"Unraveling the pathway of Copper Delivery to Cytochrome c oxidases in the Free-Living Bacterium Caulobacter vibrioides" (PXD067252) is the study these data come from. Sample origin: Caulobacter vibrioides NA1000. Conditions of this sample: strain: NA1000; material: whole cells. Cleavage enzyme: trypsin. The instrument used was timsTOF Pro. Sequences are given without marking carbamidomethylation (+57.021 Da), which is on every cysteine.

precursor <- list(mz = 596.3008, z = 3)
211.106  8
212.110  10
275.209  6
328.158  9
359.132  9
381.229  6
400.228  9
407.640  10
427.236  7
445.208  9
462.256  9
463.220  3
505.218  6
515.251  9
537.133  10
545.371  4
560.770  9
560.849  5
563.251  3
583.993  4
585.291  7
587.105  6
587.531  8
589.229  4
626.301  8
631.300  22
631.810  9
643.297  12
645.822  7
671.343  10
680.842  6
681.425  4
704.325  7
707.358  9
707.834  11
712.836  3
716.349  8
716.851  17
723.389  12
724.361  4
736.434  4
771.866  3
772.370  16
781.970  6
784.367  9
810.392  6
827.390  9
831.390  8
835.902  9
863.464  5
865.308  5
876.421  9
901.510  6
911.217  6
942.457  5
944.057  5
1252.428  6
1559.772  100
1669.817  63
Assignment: VQQAVQ(deam)DFFGREPHK
Estimated probability: 40%
Other possibilities: another sequence or form (60%)
Ions assigned: b(2)-NH3+ (211.106); y(3)+ (381.229); b(4)+ (427.236); y(10)++ (631.300); y(11)++ (680.842); y(12)-H2O++ (707.358); y(12)-NH3++ (707.834); y(12)++ (716.349); y(6)+ (723.389); y(13)-NH3++ (771.866); y(14)-NH3++ (835.902); y(13)+ (1559.772); y(14)-H2O+ (1669.817)